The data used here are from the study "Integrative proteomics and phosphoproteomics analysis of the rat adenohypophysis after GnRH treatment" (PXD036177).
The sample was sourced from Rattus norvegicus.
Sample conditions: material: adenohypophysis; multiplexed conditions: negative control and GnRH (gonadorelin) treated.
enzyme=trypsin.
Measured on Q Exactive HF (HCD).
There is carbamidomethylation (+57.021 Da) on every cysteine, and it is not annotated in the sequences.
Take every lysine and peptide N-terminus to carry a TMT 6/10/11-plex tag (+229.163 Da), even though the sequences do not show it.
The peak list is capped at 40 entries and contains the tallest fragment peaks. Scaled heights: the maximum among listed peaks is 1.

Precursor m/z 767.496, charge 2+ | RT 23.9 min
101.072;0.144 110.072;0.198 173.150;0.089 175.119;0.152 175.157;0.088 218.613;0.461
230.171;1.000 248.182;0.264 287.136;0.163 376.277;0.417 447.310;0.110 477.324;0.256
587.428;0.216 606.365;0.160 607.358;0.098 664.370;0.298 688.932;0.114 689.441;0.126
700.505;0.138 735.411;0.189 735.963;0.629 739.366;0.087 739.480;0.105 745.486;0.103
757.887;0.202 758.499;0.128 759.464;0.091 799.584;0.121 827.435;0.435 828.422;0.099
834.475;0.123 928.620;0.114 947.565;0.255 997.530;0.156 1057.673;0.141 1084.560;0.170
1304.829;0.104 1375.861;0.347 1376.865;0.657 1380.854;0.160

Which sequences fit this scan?
KLVEETK (confidence 0.99)

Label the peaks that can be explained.
230.171 is intact tag | 376.277 is y1 | 477.324 is y2 | 947.565 is y6 | 587.428 is b1 | 735.411 is y4 | 606.365 is y3 | 1057.673 is b5 | 700.505 is b2 | 758.499 is precursor-H2O(2+) | 834.475 is y5 | 799.584 is b3 | 928.620 is b4

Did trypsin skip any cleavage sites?
1 altogether: after K1.